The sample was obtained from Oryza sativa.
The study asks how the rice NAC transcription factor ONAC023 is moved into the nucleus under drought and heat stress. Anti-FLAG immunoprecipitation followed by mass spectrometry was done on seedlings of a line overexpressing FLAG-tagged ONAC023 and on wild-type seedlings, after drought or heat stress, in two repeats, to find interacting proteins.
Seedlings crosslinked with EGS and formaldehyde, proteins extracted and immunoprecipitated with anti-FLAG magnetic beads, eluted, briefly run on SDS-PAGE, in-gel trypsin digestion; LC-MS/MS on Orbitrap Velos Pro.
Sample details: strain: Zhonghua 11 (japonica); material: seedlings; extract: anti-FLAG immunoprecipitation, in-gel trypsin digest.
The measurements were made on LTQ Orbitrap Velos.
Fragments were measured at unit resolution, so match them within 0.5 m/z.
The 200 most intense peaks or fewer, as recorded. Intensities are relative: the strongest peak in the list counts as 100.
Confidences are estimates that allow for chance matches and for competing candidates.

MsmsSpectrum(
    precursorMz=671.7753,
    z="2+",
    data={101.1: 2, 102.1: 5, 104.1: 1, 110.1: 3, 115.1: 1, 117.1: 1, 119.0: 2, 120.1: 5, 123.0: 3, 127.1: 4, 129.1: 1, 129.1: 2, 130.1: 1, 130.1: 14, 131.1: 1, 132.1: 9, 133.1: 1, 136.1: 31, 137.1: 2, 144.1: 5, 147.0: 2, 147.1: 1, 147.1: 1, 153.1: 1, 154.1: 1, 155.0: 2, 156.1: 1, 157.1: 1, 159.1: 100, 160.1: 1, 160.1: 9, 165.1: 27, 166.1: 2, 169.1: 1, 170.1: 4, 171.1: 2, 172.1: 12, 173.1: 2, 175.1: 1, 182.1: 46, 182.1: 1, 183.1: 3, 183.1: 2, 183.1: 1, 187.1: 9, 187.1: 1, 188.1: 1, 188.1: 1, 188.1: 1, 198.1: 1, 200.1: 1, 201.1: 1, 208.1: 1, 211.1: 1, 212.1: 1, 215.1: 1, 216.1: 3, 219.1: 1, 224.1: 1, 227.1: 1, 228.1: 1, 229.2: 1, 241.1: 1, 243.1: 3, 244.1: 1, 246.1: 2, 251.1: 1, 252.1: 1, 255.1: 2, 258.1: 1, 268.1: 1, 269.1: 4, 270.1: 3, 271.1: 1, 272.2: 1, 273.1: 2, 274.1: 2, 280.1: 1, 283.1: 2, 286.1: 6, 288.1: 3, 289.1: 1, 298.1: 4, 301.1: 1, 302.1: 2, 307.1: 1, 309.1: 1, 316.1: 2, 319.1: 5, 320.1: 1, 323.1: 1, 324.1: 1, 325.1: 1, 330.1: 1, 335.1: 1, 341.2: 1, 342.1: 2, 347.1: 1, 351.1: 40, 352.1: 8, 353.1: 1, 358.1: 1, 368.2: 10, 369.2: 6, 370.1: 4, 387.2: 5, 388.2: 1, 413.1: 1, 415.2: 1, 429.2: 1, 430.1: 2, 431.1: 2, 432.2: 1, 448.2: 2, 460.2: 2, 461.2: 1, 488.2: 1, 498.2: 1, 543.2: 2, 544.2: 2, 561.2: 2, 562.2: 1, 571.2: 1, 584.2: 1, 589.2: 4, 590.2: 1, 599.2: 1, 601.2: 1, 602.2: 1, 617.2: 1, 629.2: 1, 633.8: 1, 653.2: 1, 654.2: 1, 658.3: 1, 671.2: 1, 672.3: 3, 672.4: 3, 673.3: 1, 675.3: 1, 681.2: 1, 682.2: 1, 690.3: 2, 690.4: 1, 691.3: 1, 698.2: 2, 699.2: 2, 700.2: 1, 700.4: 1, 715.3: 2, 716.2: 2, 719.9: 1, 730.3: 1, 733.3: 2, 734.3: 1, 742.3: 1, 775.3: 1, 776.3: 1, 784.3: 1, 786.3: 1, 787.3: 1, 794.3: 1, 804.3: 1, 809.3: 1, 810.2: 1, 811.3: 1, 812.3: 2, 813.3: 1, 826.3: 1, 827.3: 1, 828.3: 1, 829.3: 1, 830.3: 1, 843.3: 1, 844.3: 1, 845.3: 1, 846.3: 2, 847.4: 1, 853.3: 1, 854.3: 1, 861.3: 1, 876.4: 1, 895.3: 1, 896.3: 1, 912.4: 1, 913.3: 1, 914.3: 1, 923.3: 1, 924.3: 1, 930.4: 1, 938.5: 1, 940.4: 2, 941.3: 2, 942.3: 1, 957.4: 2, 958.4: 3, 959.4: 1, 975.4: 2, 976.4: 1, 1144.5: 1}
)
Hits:
1. T(+79.97)WMEVAGEPSR, 0.90
Modifications: phosphorylation on T1; Calculated monoisotopic mass: 1341.5425 Da; Precursor error: -4.8 ppm; Bonds covered: 1 of 10; Observed mass: 1341.536 Da
Peaks accounted for: {"159.1": "imm W", "368.2": "b2", "958.4": "y9-17", "975.4": "y9", "959.4": "y9-17 isotope", "976.4": "y9 isotope"}